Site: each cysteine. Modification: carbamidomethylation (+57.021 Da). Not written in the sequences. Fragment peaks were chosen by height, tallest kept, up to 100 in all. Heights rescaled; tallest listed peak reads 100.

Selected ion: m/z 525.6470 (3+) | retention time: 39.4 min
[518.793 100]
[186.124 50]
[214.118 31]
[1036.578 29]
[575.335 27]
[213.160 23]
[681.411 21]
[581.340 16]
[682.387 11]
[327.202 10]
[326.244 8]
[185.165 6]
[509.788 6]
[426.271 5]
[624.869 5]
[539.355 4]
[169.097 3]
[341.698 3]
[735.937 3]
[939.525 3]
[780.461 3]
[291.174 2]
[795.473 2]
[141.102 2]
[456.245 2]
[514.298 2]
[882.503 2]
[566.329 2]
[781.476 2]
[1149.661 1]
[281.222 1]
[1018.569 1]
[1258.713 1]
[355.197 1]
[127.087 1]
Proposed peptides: {"NVIVIPGSITPSHIK": "99%"}
Formula: C72H123N19O20; Calculated mass: 1573.9192 Da; Precursor error: -0.0 ppm; Bond coverage: 9 of 14; Precursor neutral mass: 1573.919 Da
Identified fragments: 518.793 -> y_10^2; 186.124 -> a_2; 214.118 -> b_2; 1036.578 -> y_10; 575.335 -> y_11^2; 213.160 -> internal VI; 681.411 -> y_13^2; 581.340 -> y_5; 682.387 -> y_6; 327.202 -> b_3; 326.244 -> internal IVI; 185.165 -> internal VI-CO; 509.788 -> y_10-H2O^2; 426.271 -> b_4; 624.869 -> y_12^2; 539.355 -> b_5; 341.698 -> y_6^2; 939.525 -> y_9; 780.461 -> b_8; 291.174 -> y_5^2; 795.473 -> y_7; 456.245 -> internal PGSIT; 882.503 -> y_8; 566.329 -> y_11-H2O^2; 1149.661 -> y_11; 1018.569 -> y_10-H2O; 355.197 -> internal IPGS

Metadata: Conditions of this sample: run type: standard. Fragmentation was done with HCD. These are synthetic peptides, not a digest.